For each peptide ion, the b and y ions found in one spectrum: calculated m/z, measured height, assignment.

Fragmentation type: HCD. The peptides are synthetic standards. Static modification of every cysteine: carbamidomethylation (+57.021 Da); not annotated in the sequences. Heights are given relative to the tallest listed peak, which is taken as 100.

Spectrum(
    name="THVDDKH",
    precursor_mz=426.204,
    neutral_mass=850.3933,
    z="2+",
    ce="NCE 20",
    peakList=[(156.077,100,"y1"),(239.114,78,"b2"),(284.172,30,"y2"),(338.182,29,"b3"),(375.680,31,"y6++"),(514.226,18,"y4"),(568.236,54,"b5"),(613.294,74,"y5"),(696.331,62,"b6")]
)

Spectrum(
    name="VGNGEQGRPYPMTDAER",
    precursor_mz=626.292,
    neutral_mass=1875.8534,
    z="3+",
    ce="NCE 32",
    peakList=[(136.074,16,"imm. Y"),(157.097,30,"b2"),(175.119,36,"y1"),(375.199,42,"y3"),(410.187,18,"y7++"),(490.226,10,"y4"),(540.245,4,"y9++"),(578.281,4,"b11++"),(591.273,28,"y5"),(618.296,20,"y10++"),(646.806,46,"y11++"),(710.836,56,"y12++"),(775.357,14,"y13++"),(803.868,100,"y14++"),(819.367,42,"y7"),(1079.483,28,"y9")]
)

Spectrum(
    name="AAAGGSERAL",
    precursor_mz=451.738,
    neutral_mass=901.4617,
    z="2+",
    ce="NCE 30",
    peakList=[(132.102,2,"y1"),(143.081,60,"b2"),(203.139,1,"y2"),(214.119,9,"b3"),(271.140,2,"b4"),(288.161,1,"y5++"),(316.672,2,"y6++"),(328.162,1,"b5"),(345.182,2,"y7++"),(350.672,1,"b8++"),(359.240,8,"y3"),(380.701,5,"y8++"),(386.191,1,"b9++"),(416.220,1,"y9++"),(488.283,9,"y4"),(575.315,13,"y5"),(632.336,36,"y6"),(689.358,100,"y7"),(700.337,1,"b8"),(760.395,84,"y8"),(771.374,1,"b9"),(831.432,7,"y9")]
)

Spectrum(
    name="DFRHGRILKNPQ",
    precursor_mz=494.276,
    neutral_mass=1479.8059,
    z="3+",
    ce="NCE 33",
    peakList=[(147.076,37,"y1"),(244.129,100,"y2"),(263.103,1,"b2"),(278.635,1,"b4++"),(307.146,1,"b5++"),(358.172,3,"y3"),(385.196,8,"b6++"),(441.738,2,"b7++"),(463.283,1,"y8++"),(486.267,2,"y4"),(498.280,6,"b8++"),(531.812,4,"y9++"),(556.263,1,"b4"),(562.328,42,"b9++"),(599.351,1,"y5"),(619.349,70,"b10++"),(667.876,1,"b11++")]
)

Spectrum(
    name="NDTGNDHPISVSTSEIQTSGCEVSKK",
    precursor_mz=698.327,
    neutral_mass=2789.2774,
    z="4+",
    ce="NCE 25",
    peakList=[(147.113,3,"y1"),(230.077,48,"b2"),(275.208,1,"y2"),(331.125,7,"b3"),(362.240,3,"y3"),(447.721,2,"y8++"),(461.308,2,"y4"),(498.245,4,"y9++"),(518.587,2,"y14+++"),(547.598,3,"y15+++"),(562.274,4,"y10++"),(618.816,8,"y11++"),(669.800,2,"b13++"),(679.677,12,"y19+++"),(683.338,8,"y12++"),(726.854,12,"y13++"),(754.275,3,"b7"),(763.706,4,"y21+++"),(777.377,10,"y14++"),(801.720,7,"y22+++"),(807.403,6,"y7"),(820.727,60,"y23+++"),(820.893,27,"y15++"),(854.410,100,"y24+++"),(870.428,7,"y16++"),(892.752,27,"y25+++"),(894.435,7,"y8"),(913.944,12,"y17++"),(995.483,10,"y9"),(1019.012,5,"y19++"),(1123.541,5,"y10")]
)

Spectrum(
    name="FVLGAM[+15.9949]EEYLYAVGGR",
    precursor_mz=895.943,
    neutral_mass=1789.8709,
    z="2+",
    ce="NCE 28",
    peakList=[(175.119,6,"y1"),(232.140,11,"y2"),(247.144,100,"b2"),(289.162,92,"y3"),(360.228,11,"b3"),(388.230,38,"y4"),(417.250,8,"b4"),(459.267,57,"y5"),(488.287,8,"b5"),(622.331,67,"y6"),(635.322,8,"b6"),(735.415,41,"y7"),(764.365,11,"b7"),(772.874,89,"y14++"),(822.409,16,"y15++"),(898.478,63,"y8"),(1027.521,39,"y9"),(1056.471,10,"b9"),(1156.563,51,"y10"),(1303.599,40,"y11"),(1374.636,19,"y12"),(1431.657,61,"y13"),(1544.741,20,"y14")]
)